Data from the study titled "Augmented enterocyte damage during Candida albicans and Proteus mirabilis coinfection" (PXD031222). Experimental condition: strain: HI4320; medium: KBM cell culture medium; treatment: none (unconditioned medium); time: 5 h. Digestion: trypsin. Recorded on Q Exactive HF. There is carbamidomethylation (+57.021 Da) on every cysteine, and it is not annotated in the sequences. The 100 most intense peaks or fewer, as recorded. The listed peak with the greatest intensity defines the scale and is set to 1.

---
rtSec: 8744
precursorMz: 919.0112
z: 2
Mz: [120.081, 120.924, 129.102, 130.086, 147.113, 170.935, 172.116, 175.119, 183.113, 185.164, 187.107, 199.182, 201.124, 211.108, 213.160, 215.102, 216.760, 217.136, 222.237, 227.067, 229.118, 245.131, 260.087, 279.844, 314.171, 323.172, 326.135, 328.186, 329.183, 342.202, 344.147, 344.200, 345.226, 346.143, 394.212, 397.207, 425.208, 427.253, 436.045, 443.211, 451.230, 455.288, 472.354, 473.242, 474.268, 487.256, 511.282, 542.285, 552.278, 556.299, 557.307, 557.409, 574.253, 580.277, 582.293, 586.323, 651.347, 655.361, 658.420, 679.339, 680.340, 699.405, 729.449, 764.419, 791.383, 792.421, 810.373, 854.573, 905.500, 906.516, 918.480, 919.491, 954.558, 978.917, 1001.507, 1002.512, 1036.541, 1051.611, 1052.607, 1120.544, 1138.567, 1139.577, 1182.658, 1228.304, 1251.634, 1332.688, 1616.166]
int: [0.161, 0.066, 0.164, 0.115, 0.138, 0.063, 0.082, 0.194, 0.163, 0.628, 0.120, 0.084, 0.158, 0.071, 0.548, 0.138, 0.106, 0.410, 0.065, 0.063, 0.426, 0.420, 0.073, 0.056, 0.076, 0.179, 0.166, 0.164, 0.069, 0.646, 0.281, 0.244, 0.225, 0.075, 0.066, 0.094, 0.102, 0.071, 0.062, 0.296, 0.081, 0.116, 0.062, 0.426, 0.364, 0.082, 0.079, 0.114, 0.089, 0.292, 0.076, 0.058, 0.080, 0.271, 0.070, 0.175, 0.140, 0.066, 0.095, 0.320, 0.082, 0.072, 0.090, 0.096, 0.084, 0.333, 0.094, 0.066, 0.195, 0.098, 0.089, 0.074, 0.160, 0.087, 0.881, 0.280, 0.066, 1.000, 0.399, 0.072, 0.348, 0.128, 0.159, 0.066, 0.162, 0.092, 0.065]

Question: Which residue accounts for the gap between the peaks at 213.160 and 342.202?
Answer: Spacing 129.042 -> glutamate (E), residue mass 129.043.

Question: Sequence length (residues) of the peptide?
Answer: Number of residues: 17.

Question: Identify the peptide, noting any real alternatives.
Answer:
1. IVEVDVMPPQAGEVLIK 99%

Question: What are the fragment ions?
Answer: 129.102 (y1-H2O) | 130.086 (y1-NH3) | 147.113 (y1) | 185.164 (a2) | 213.160 (b2) | 314.171 (internal-VDV) | 323.172 (internal-PPQ) | 326.135 (internal-EVD-H2O) | 328.186 (internal-VEV) | 342.202 (b3) | 344.147 (internal-EVD) | 346.143 (internal-DVM) | 443.211 (internal-VEVD) | 451.230 (internal-PPQAG) | 455.288 (internal-EVLI) | 472.354 (y4) | 556.299 (b5) | 557.307 (b5 isotope) | 655.361 (b6) | 658.420 (y6) | 729.449 (y7) | 954.558 (y9) | 1051.611 (y10) | 1052.607 (y10 isotope) | 1182.658 (y11)

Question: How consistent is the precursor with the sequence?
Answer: With a calculated m/z of 919.0106, the error comes to +0.6 ppm.

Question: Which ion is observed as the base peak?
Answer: The ion observed at m/z 1051.611 is y10. It represents the last 10 residues (PPQAGEVLIK), charge 1+.

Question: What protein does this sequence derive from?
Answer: S-(hydroxymethyl)glutathione dehydrogenase (adhC, B4EV31, Proteus mirabilis), residues 17 to 33.